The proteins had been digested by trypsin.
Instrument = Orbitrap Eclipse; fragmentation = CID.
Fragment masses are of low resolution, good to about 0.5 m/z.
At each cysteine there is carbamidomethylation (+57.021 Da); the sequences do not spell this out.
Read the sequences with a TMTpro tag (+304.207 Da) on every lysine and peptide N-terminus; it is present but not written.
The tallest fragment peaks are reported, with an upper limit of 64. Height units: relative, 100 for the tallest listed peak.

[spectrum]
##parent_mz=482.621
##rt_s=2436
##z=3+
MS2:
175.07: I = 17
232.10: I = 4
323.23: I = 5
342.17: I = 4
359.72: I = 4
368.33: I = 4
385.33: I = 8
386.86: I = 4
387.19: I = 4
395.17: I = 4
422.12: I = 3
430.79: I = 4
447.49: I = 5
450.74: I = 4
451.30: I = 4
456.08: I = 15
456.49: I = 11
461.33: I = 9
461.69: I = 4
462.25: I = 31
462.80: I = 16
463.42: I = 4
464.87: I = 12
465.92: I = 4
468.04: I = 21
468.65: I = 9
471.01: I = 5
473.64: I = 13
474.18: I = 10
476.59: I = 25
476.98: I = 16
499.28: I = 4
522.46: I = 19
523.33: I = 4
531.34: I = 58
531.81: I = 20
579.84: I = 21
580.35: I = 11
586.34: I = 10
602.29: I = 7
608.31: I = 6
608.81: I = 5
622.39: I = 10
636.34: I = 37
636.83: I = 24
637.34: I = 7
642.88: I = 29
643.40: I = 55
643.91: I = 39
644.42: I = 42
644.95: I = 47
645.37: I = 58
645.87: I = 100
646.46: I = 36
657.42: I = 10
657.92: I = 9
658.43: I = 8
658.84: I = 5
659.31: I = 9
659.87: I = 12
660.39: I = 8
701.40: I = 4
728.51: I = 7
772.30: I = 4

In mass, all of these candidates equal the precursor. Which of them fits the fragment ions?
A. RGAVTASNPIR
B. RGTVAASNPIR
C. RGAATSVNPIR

B, namely RGTVAASNPIR.

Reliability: confident, 99%
Identified fragments: 175.07 -> y(1) | 385.33 -> y(3) | 499.28 -> y(4) | 586.34 -> y(5) | 657.42 -> y(6) | 728.51 -> y(7) | 464.87 -> y(9)^2+ | 461.33 -> b(1) | 430.79 -> b(6)^2+ | 474.18 -> b(7)^2+ | 531.34 -> b(8)^2+ | 579.84 -> b(9)^2+ | 636.34 -> b(10)^2+ | 701.40 -> b(4)-NH3 | 522.46 -> b(8)-H2O^2+ | 476.98 -> prec-H2O^3+